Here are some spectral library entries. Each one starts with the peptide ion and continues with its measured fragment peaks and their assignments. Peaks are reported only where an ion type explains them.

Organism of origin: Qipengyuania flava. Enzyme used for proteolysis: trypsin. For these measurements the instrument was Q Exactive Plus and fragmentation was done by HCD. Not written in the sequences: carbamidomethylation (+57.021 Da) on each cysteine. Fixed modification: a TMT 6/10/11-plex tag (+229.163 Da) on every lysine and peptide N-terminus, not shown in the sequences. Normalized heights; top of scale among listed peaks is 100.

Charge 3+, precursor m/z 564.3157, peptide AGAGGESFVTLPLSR
102.055 13 imm E
120.081 100 imm F
158.092 4 y1-NH3
175.118 28 y1
183.149 9 internal-LP-CO
201.122 4 internal-VT
211.144 8 internal-LP
230.170 28 cleaved tag
236.647 4 y4^2
245.124 4 y2-NH3
301.208 4 b1
455.264 15 y4-NH3
472.286 58 y4
543.305 19 b5
585.370 19 y5
644.353 8 a6
672.349 36 b6
686.417 71 y6
731.389 11 a7
741.368 41 b7-H2O
759.381 47 b7
785.485 22 y7
878.457 13 a8
906.451 21 b8
1088.560 3 b10-H2O
Conf.: almost certain, 99%

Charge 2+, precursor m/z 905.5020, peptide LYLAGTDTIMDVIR
136.075 6 imm Y
158.092 6 y1-NH3
175.118 53 y1
230.169 100 cleaved tag
271.177 11 y2-NH3
288.203 7 y2
315.259 37 a1
343.253 88 b1
387.270 77 y3
478.323 13 a2
485.273 3 y4-NH3
502.300 7 y4
506.316 65 b2
591.407 12 a3
619.400 47 b3
690.435 29 b4
746.426 3 y6
747.459 11 b5
847.469 52 y7
896.491 11 precursor-H2O^2
962.505 3 y8
963.534 27 b7
1046.562 9 b8-H2O
1063.547 6 y9
1064.572 19 b8
1120.562 29 y10
1159.650 3 b9-H2O
1177.662 9 b9
1191.602 41 y11
1304.681 26 y12
1423.732 20 b11
1467.750 49 y13
1635.874 10 b13
Conf.: almost certain, 99%